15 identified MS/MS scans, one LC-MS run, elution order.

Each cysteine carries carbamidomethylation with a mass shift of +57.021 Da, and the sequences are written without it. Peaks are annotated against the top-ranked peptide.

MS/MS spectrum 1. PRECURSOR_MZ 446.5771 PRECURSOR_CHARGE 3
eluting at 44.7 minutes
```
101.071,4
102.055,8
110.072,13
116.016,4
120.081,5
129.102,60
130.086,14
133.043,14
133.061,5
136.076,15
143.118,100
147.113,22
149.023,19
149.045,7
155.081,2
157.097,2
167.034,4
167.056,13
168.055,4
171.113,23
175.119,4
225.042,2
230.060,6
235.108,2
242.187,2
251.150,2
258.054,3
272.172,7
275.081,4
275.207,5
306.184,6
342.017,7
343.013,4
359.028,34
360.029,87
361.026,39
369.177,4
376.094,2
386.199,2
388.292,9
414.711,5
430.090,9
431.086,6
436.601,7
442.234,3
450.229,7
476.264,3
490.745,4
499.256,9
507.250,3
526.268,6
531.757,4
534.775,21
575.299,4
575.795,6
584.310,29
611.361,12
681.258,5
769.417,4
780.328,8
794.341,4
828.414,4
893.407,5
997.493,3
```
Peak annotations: 147.113 (y_1), 499.256 (y_9++), 534.775 (y_10++), 171.113 (b_2), 584.310 (b_7), 129.102 (y_1-H2O), 130.086 (y_1-NH3), 490.745 (y_9-NH3++), 575.299 (y_11-H2O++), 575.795 (y_11-NH3++), 143.118 (a_2), 242.187 (a_3), 102.055 (imm. E), 110.072 (imm. H)
Plausible peptides:
#1 LGVAEGGHIDKNK | 0.90

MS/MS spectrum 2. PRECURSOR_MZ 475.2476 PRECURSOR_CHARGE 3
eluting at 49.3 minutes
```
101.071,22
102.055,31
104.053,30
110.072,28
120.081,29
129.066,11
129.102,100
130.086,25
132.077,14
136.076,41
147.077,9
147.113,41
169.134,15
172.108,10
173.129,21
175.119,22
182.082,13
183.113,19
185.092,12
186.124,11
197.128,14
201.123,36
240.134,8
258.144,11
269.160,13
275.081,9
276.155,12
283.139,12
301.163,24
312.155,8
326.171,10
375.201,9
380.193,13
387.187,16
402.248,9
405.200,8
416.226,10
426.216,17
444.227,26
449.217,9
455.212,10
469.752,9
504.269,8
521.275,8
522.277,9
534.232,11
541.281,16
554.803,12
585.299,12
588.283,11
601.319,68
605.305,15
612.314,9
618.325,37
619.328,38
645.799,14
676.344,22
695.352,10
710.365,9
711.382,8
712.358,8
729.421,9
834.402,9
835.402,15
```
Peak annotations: 147.113 (y_1), 276.155 (y_2), 405.200 (y_3), 504.269 (y_4), 601.319 (y_5), 301.163 (y_5++), 444.227 (b_4), 541.281 (b_5), 695.352 (b_7), 129.102 (y_1-H2O), 130.086 (y_1-NH3), 258.144 (y_2-H2O), 387.187 (y_3-H2O), 712.358 (y_6-NH3), 426.216 (b_4-H2O), 283.139 (int. PGQ), 326.171 (int. PVE), 380.193 (int. PPGQ), 455.212 (int. PVEE), 101.071 (imm. Q), 102.055 (imm. E), 104.053 (imm. M)
Plausible peptides:
#1 KMPSPPGQPVEEK | 0.99

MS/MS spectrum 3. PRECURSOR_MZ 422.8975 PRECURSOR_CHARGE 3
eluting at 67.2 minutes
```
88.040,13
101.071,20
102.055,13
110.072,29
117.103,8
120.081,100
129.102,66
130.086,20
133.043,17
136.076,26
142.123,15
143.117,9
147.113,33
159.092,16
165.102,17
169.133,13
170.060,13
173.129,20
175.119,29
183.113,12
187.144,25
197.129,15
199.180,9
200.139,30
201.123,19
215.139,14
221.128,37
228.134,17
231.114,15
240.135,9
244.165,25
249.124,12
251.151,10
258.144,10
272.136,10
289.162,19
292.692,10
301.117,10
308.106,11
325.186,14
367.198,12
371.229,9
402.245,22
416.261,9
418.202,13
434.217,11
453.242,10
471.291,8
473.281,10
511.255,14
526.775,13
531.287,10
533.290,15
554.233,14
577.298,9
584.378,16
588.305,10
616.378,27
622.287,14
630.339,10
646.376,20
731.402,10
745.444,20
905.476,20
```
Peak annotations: 147.113 (y_1), 533.290 (y_4), 646.376 (y_5), 745.444 (y_6), 905.476 (y_7), 453.242 (y_7++), 526.775 (y_8++), 577.298 (y_9++), 215.139 (b_2), 129.102 (y_1-H2O), 130.086 (y_1-NH3), 258.144 (y_2-H2O), 197.129 (b_2-H2O), 187.144 (a_2), 371.229 (int. LEK), 102.055 (imm. E), 120.081 (imm. F), 133.043 (imm. C(cam))
Plausible peptides:
#1 LTFCVLEKEK | 0.99

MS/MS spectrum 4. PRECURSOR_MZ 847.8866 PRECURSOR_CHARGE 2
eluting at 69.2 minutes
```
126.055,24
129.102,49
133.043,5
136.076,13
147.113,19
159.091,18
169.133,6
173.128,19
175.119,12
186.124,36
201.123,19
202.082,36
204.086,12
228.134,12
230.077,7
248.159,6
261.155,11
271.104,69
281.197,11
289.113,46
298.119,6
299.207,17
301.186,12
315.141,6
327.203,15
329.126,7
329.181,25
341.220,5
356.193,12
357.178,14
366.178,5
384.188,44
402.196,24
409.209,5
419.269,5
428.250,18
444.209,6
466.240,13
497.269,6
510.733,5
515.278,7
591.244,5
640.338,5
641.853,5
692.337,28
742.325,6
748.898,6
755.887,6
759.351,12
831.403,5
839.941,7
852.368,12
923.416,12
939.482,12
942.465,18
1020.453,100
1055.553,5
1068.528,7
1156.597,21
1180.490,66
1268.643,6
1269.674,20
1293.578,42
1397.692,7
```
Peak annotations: 175.119 (y_1), 466.240 (y_4), 692.337 (y_6), 852.368 (y_7), 923.416 (y_8), 1020.453 (y_9), 510.733 (y_9++), 1180.490 (y_10), 1293.578 (y_11), 202.082 (b_2), 289.113 (b_3), 402.196 (b_4), 515.278 (b_5), 271.104 (b_3-H2O), 384.188 (b_4-H2O), 497.269 (b_5-H2O), 173.128 (int. SI-CO), 201.123 (int. SI), 329.126 (int. CPA), 428.250 (int. NSII), 133.043 (imm. C(cam)), 136.076 (imm. Y)
Plausible peptides:
#1 SNSIICPACPEGYAR | 0.99

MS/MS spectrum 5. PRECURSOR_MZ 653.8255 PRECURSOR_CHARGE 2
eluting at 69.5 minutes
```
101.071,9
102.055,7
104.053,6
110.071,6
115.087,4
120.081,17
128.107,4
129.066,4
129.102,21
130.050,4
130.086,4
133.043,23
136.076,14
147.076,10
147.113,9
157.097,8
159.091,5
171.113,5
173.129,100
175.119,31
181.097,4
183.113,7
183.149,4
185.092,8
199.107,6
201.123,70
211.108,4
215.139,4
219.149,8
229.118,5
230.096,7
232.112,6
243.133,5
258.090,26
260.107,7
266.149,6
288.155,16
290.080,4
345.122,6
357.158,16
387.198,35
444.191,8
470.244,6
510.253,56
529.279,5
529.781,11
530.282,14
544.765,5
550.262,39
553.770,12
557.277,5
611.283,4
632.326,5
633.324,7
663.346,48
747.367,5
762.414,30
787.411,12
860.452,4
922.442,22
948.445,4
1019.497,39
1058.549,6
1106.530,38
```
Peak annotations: 175.119 (y_1), 387.198 (y_3), 550.262 (y_4), 663.346 (y_5), 762.414 (y_6), 922.442 (y_7), 1019.497 (y_8), 510.253 (y_8++), 1106.530 (y_9), 553.770 (y_9++), 201.123 (b_2), 288.155 (b_3), 544.765 (y_9-H2O++), 183.113 (b_2-H2O), 173.129 (a_2), 157.097 (int. SP-CO), 185.092 (int. SP), 230.096 (int. PC-CO), 232.112 (int. CV-CO), 258.090 (int. PC), 260.107 (int. CV), 345.122 (int. SPC), 357.158 (int. PCV), 444.191 (int. VSPC), 470.244 (int. PCVL), 133.043 (imm. C(cam)), 136.076 (imm. Y)
Plausible peptides:
#1 TVSPCVLYPDR | 0.99

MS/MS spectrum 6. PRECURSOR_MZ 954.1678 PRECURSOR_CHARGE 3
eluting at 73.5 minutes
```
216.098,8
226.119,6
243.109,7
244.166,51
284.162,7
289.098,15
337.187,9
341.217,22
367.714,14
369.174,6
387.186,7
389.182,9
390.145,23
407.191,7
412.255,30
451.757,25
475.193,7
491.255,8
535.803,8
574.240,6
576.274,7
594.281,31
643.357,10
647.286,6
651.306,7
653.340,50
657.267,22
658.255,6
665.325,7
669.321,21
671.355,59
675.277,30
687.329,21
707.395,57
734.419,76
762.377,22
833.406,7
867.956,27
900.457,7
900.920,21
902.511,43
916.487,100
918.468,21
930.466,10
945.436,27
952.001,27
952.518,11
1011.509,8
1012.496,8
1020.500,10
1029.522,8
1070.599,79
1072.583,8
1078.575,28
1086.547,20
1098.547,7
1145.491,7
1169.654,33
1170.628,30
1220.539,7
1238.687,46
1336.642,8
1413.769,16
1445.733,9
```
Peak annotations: 244.166 (y_2), 412.255 (y_4), 734.419 (y_7), 367.714 (y_7++), 902.511 (y_9), 451.757 (y_9++), 1070.599 (y_11), 535.803 (y_11++), 1238.687 (y_13), 867.956 (y_18++), 916.487 (y_19++), 952.001 (y_20++), 1078.575 (y_23++), 1029.522 (b_11), 574.240 (b_6-H2O), 687.329 (b_7-H2O), 1011.509 (b_11-H2O), 1012.496 (b_11-NH3), 216.098 (int. SQ), 226.119 (int. QP), 337.187 (int. PAPA), 369.174 (int. PPSS)
Plausible peptides:
#1 TTSQSSIPGVAPPPSSQPAPAPAPPQPAPK | 0.90

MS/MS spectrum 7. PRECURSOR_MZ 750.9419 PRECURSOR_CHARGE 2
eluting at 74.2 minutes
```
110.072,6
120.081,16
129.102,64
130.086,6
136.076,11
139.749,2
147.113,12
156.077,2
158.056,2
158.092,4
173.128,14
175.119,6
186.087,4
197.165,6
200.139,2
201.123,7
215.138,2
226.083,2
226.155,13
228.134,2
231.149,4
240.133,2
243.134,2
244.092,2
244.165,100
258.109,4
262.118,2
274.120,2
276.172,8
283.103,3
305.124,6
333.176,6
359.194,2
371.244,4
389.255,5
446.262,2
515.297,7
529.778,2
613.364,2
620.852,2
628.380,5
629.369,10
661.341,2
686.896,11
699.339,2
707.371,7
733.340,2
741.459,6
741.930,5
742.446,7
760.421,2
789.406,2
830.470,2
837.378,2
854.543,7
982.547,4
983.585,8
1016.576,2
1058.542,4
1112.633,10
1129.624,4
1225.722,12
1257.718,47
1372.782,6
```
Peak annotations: 147.113 (y_1), 244.165 (y_2), 359.194 (y_3), 515.297 (y_4), 628.380 (y_5), 741.459 (y_6), 854.543 (y_7), 983.585 (y_8), 1112.633 (y_9), 1225.722 (y_10), 613.364 (y_10++), 1372.782 (y_11), 686.896 (y_11++), 276.172 (b_2), 389.255 (b_3), 760.421 (b_6), 1257.718 (b_10), 629.369 (b_10++), 129.102 (y_1-H2O), 130.086 (y_1-NH3), 226.155 (y_2-H2O), 371.244 (b_3-H2O), 620.852 (b_10-NH3++), 741.930 (p-H2O++), 215.138 (int. IE-CO), 243.134 (int. IE), 120.081 (imm. F)
Plausible peptides:
#1 KFIEELLIRDPK | 0.99

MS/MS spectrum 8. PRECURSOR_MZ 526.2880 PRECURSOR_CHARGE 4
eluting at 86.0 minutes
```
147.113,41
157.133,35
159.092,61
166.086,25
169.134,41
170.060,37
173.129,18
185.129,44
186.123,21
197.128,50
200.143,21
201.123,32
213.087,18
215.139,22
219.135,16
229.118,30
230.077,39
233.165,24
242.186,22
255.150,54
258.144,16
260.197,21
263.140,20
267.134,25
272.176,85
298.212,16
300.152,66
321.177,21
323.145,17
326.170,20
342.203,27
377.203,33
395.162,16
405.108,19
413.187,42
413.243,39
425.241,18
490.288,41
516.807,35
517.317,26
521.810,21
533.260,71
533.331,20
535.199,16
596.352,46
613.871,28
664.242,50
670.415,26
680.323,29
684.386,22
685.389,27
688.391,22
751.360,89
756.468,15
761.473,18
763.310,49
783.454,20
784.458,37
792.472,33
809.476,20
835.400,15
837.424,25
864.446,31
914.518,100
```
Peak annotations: 147.113 (y_1), 377.203 (y_3), 490.288 (y_4), 914.518 (y_8), 521.810 (y_9++), 613.871 (y_11++), 670.415 (y_12++), 535.199 (b_4), 664.242 (b_5), 763.310 (b_6), 258.144 (y_2-H2O), 298.212 (int. IAL), 326.170 (int. PDL), 342.203 (int. EVI), 405.108 (int. CDE), 425.241 (int. PDLV)
Plausible peptides:
#1 KMCDEVIALKPDLVITEK | 0.99

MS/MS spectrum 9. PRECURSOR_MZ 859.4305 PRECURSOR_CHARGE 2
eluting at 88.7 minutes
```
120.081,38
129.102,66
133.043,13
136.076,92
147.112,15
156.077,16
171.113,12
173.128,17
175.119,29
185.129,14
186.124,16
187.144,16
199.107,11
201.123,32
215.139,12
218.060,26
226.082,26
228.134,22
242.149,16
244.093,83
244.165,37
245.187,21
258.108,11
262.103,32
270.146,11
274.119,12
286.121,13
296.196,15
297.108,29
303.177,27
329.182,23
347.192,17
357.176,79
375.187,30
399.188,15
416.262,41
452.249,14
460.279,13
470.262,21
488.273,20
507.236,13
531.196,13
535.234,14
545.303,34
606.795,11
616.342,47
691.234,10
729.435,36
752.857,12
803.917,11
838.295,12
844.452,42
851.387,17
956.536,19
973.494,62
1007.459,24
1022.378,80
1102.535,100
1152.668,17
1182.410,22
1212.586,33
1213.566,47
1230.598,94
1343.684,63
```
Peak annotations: 175.119 (y_1), 303.177 (y_2), 416.262 (y_3), 545.303 (y_4), 729.435 (y_6), 844.452 (y_7), 973.494 (y_8), 1230.598 (y_10), 1343.684 (y_11), 262.103 (b_3), 375.187 (b_4), 488.273 (b_5), 1102.535 (b_10), 1212.586 (y_10-H2O), 1213.566 (y_10-NH3), 606.795 (y_10-H2O++), 244.093 (b_3-H2O), 357.176 (b_4-H2O), 470.262 (b_5-H2O), 347.192 (a_4), 460.279 (a_5), 173.128 (int. SL-CO), 185.129 (int. LA), 201.123 (int. SL), 242.149 (int. LQ), 258.108 (int. QE)
Plausible peptides:
#1 SSSLLQEEDLAEIQR | 0.99

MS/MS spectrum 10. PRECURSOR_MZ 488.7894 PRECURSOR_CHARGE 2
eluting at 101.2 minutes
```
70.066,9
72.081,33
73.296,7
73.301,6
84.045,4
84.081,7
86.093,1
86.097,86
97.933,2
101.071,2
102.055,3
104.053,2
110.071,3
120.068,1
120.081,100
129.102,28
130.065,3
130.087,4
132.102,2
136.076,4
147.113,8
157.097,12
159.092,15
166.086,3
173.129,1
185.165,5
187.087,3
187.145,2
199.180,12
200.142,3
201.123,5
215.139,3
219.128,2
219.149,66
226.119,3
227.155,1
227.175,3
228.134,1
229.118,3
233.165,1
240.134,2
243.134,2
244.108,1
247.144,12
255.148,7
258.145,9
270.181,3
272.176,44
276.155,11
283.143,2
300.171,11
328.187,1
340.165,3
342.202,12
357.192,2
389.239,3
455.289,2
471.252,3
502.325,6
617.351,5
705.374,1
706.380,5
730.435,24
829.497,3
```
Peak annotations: 147.113 (y_1), 276.155 (y_2), 389.239 (y_3), 502.325 (y_4), 617.351 (y_5), 730.435 (y_6), 829.497 (y_7), 247.144 (b_2), 129.102 (y_1-H2O), 130.087 (y_1-NH3), 258.145 (y_2-H2O), 300.171 (y_5-H2O++), 219.149 (a_2), 199.180 (int. LI-CO), 201.123 (int. LD-CO), 215.139 (int. IE-CO), 227.175 (int. LI), 229.118 (int. LD), 243.134 (int. IE), 328.187 (int. VLD), 342.202 (int. LDL), 455.289 (int. LDLI), 72.081 (imm. V), 84.045 (imm. E-H2O), 84.081 (imm. K-NH3), 86.097 (imm. L/I), 102.055 (imm. E), 120.081 (imm. F)
Plausible peptides:
#1 FVLDLIEK | 0.99

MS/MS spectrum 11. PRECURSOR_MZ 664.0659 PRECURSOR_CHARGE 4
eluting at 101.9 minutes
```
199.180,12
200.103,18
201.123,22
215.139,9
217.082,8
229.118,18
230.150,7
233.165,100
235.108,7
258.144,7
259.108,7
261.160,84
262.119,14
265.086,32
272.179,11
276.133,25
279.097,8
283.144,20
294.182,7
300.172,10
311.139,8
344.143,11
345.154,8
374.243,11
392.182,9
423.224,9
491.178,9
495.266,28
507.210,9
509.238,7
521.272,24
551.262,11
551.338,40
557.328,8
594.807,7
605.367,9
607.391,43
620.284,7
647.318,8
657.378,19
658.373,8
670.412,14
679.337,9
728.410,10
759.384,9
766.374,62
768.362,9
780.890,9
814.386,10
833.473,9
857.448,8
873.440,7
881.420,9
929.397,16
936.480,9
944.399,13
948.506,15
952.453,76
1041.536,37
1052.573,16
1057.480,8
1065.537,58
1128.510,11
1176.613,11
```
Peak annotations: 657.378 (y_5), 728.410 (y_6), 857.448 (y_7), 1041.536 (y_9), 521.272 (y_9++), 594.807 (y_10++), 311.139 (b_2), 929.397 (b_7), 283.144 (a_2)
Plausible peptides:
#1 YFKPYDDFQGGFFPSEAPLHYK | 0.90
Probably mixed in: FIIWSQGAFEK [z=2] - 261.160 (b_2), 374.243 (b_3), 423.224 (y_3), 679.337 (y_6), 766.374 (y_7), 952.453 (y_8), 1065.537 (y_9)

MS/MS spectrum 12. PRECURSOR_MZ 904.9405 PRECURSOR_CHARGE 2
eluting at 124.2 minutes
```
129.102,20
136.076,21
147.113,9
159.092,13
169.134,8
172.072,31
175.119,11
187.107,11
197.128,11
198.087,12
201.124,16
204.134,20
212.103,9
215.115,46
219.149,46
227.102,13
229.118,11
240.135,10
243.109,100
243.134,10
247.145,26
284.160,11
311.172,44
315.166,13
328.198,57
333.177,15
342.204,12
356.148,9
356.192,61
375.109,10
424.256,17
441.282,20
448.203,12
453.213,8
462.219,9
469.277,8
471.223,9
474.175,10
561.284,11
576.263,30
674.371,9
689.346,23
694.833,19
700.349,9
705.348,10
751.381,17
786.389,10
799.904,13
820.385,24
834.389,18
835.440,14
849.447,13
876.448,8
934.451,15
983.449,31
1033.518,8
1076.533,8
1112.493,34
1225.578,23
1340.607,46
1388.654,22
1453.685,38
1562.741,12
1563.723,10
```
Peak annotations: 147.113 (y_1), 204.134 (y_2), 333.177 (y_3), 462.219 (y_4), 576.263 (y_5), 689.346 (y_6), 820.385 (y_7), 983.449 (y_8), 1112.493 (y_9), 1225.578 (y_10), 1340.607 (y_11), 1453.685 (y_12), 172.072 (b_3), 243.109 (b_4), 356.192 (b_5), 469.277 (b_6), 129.102 (y_1-H2O), 187.107 (y_2-NH3), 315.166 (y_3-H2O), 215.115 (a_4), 328.198 (a_5), 441.282 (a_6), 201.124 (int. LD-CO), 229.118 (int. LD), 243.134 (int. IE), 342.204 (int. ILD), 136.076 (imm. Y)
Plausible peptides:
#1 GGGAILDIEYMLNEEGK | 0.99

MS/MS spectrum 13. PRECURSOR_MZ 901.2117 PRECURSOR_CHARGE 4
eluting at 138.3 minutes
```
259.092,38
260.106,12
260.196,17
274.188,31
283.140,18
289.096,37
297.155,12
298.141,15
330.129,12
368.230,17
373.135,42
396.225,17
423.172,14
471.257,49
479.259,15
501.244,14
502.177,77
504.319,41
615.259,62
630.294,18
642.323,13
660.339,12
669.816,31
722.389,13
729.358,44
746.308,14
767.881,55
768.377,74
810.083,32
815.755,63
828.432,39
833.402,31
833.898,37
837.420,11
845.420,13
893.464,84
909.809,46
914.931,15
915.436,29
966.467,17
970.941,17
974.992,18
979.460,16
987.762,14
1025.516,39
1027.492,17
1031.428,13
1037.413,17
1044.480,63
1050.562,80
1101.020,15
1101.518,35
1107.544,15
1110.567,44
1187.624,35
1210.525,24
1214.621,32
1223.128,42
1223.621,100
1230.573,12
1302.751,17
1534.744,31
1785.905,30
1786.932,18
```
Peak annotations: 260.196 (y_2), 1050.562 (y_9), 1187.624 (y_10), 1785.905 (y_16), 893.464 (y_16++), 974.992 (y_17++), 1025.516 (y_18++), 1110.567 (y_20++), 1223.128 (y_22++), 815.755 (y_22+++), 289.096 (b_3), 501.244 (b_5), 630.294 (b_6), 729.358 (b_7), 828.432 (b_8), 966.467 (y_17-NH3++), 1214.621 (y_22-NH3++), 283.140 (int. PQG), 396.225 (int. IPQG), 660.339 (int. PQGLTY), 1223.621 (y_22++ isotope)
Plausible peptides:
#1 GACVLEVVESIPQGLTYPSSEVVHPSIYSGWLK | 0.90

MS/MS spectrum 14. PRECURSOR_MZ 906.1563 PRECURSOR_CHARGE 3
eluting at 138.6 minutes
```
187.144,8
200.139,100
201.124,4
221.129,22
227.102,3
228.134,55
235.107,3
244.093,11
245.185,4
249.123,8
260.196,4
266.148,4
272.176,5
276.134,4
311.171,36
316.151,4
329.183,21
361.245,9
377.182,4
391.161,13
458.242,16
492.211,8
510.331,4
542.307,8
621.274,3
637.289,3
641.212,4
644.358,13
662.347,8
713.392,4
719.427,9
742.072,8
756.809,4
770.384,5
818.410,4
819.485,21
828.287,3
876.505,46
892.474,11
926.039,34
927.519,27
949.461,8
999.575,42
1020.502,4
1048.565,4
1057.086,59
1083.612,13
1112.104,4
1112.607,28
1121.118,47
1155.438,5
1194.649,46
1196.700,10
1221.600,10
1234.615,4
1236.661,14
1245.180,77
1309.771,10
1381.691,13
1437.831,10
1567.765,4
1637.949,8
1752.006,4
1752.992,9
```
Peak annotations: 260.196 (y_2), 361.245 (y_3), 644.358 (y_6), 927.519 (y_9), 1083.612 (y_10), 542.307 (y_10++), 1196.700 (y_11), 1309.771 (y_12), 1437.831 (y_13), 719.427 (y_13++), 1637.949 (y_15), 819.485 (y_15++), 1752.006 (y_16), 876.505 (y_16++), 926.039 (y_17++), 999.575 (y_18++), 1057.086 (y_19++), 1121.118 (y_20++), 1194.649 (y_21++), 1245.180 (y_22++), 228.134 (b_2), 329.183 (b_3), 1048.565 (y_19-NH3++), 1112.104 (y_20-H2O++), 1112.607 (y_20-NH3++), 1236.661 (y_22-NH3++), 311.171 (b_3-H2O), 458.242 (b_4-H2O), 200.139 (a_2), 201.124 (int. SL), 221.129 (int. TF-CO), 227.102 (int. PE), 244.093 (int. QD), 249.123 (int. TF), 276.134 (int. FQ), 377.182 (int. TFQ), 391.161 (int. FQD), 492.211 (int. TFQD)
Plausible peptides:
#1 NITFQDFVNSLQIIRPSVGPETLK | 0.90

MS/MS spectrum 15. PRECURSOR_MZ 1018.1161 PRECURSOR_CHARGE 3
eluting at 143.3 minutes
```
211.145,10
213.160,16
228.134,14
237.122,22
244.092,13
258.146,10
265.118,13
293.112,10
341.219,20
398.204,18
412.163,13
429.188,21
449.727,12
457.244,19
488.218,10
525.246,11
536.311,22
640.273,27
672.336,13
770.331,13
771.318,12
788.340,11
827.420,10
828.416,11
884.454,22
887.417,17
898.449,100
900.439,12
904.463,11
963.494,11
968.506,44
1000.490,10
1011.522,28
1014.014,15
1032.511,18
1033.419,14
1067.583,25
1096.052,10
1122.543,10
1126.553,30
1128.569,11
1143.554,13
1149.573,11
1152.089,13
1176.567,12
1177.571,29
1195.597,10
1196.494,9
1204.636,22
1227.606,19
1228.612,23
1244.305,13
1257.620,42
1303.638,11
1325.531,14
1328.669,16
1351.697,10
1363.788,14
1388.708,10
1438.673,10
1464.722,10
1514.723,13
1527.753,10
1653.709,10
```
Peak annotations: 457.244 (y_3), 898.449 (y_7), 449.727 (y_7++), 1011.522 (y_8), 1126.553 (y_9), 1227.606 (y_10), 1328.669 (y_11), 1514.723 (y_13), 1033.419 (b_9), 1196.494 (b_10), 1325.531 (b_11), 1228.612 (y_10 isotope)
Plausible peptides:
#1 GPMPNFEEMYENVDATTDLPACIFYK | 0.90

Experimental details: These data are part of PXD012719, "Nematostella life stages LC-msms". The sample under study is from Nematostella vectensis. Proteolysis: trypsin. MS instrument: Q Exactive | fragmentation: HCD.